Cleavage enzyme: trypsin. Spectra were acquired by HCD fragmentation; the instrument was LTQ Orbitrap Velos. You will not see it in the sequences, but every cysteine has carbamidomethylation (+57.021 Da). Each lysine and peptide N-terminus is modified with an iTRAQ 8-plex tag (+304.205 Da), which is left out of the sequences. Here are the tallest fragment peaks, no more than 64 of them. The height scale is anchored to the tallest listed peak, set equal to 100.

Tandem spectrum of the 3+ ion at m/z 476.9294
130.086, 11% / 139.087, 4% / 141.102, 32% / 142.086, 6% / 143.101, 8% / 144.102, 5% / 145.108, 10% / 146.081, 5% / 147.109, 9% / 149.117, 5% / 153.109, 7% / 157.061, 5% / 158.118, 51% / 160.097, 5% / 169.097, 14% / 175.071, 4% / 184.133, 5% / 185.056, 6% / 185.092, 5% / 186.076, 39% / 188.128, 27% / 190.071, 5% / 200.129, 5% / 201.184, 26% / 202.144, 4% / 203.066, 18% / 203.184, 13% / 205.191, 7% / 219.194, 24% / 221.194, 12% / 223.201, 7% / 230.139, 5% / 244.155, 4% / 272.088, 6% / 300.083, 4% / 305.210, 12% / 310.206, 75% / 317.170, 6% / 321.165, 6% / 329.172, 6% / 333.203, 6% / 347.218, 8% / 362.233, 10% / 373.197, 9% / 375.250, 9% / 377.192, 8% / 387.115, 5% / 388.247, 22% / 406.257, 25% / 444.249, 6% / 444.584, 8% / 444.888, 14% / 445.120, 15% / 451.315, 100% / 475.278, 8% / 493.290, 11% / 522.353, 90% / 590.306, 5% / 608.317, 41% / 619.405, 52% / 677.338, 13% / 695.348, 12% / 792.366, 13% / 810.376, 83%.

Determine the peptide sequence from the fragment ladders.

The precursor m/z of 476.9294 at charge 3+ translates to a neutral mass of 1427.766 Da.

For the y series, read from the C-terminus and start from water plus a proton (19.018):
y1 451.315: +432.297 = K(+304.21)
y2 522.353: +71.038 = A
y3 619.405: +97.052 = P
How far from the last y ion to MH+? 809.37 = residues left unassigned

b series (read from the N-terminus; start 1.007, a proton):
b1 406.257: +405.250 = T with the terminal +304.21
b2 493.290: +87.033 = S
b3 608.317: +115.027 = D
b4 695.348: +87.031 = S
b5 810.376: +115.028 = D
Interval from the last b ion to the full peptide (MH+ less H2O): 600.39 = residues left unassigned

Spectrum assigned to TSDSDPAK (calc. 1427.772 Da).

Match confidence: high
Assignments:
int. PA-CO	141.102
int. PA	169.097
int. SD-CO	175.071
int. SD-H2O	185.056
int. SD	203.066
whole tag	305.210
y3++	310.206
b1	406.257
y1	451.315
b2-H2O	475.278
b2	493.290
y2	522.353
b3-H2O	590.306
b3	608.317
y3	619.405
b4-H2O	677.338
b4	695.348
b5-H2O	792.366
b5	810.376